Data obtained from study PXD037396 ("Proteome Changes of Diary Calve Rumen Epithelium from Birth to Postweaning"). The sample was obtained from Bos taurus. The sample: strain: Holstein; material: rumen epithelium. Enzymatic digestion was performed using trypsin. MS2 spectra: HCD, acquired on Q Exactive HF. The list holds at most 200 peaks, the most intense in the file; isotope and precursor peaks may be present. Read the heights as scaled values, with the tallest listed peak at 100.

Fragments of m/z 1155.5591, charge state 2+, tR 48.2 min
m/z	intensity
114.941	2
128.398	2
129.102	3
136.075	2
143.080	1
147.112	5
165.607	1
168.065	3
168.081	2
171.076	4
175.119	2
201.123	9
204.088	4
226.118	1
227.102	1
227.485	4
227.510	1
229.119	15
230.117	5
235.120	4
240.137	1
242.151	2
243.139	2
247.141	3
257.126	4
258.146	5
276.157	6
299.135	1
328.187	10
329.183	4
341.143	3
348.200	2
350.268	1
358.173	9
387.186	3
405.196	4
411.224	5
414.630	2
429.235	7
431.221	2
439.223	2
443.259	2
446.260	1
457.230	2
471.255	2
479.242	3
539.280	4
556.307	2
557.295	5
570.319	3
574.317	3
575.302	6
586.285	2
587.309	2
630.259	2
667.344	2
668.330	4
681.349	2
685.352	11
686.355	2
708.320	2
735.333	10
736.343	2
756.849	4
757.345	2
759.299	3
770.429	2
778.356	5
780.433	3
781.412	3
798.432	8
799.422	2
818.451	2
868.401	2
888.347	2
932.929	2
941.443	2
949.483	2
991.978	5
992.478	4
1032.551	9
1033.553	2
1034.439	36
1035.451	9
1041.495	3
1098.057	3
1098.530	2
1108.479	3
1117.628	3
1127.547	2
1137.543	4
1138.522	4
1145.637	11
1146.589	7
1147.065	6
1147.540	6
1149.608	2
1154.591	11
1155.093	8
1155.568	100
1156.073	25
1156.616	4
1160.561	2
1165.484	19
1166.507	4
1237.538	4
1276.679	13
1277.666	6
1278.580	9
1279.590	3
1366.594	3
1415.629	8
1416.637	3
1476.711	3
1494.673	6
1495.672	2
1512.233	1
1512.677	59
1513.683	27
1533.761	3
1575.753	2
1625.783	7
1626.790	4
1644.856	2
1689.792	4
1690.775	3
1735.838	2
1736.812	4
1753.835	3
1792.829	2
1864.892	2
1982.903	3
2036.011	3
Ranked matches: {"DLVTQQLPHLMPSN(+0.98)C(+57.02)GLEEK": 0.95}
Intensity explained: 75%; Measured neutral mass: 2309.104 Da; Order taken from the database: P12-N14
Fragment assignments: y1 = 147.11, y2 = 276.16, y3 = 405.20, y5 = 575.30, y6 = 735.33, y9 = 1034.44, y10 = 1165.48, y11 = 1278.58, y12 = 1415.63, y12 2+ = 708.32, y13 = 1512.68, y13 2+ = 756.85, y14 = 1625.78, y15 = 1753.84, y16 2+ = 941.44, y17 = 1982.90, y17 2+ = 991.98, y18 2+ = 1041.50, y19 2+ = 1098.06, b2 = 229.12, b3 = 328.19, b4 = 429.24, b5 = 557.30, b6 = 685.35, b7 = 798.43, b9 = 1032.55, b10 = 1145.64, b11 = 1276.68, b14 = 1575.75, b15 = 1735.84, b15 2+ = 868.40, b16 = 1792.83, y1-H2O = 129.10, y2-H2O = 258.15, y3-H2O = 387.19, y13-H2O = 1494.67, y15-NH3 = 1736.81, y16-NH3 = 1864.89, y16-NH3 2+ = 932.93, b4-H2O = 411.22, b5-H2O = 539.28, b6-H2O = 667.34, b6-NH3 = 668.33, b7-H2O = 780.43, b7-NH3 = 781.41, a2 = 201.12, prec-NH3 2+ = 1147.07, prec 2+ = 1155.57, int PH = 235.12, int QL = 242.15, int QQ = 257.13, int VTQ = 329.18, int TQQ = 358.17, int TQQL = 471.26, int PHLM = 479.24, int PSN(+0.98)C(+57.02)GL = 630.26, b6 isotope = 686.36, y6 isotope = 736.34, y13 2+ isotope = 757.35, y17 2+ isotope = 992.48, b9 isotope = 1033.55, y9 isotope = 1035.45, prec 2+ isotope = 1156.07, y11 isotope = 1279.59, y12 isotope = 1416.64, y13-H2O isotope = 1495.67, y13 isotope = 1513.68, y14 isotope = 1626.79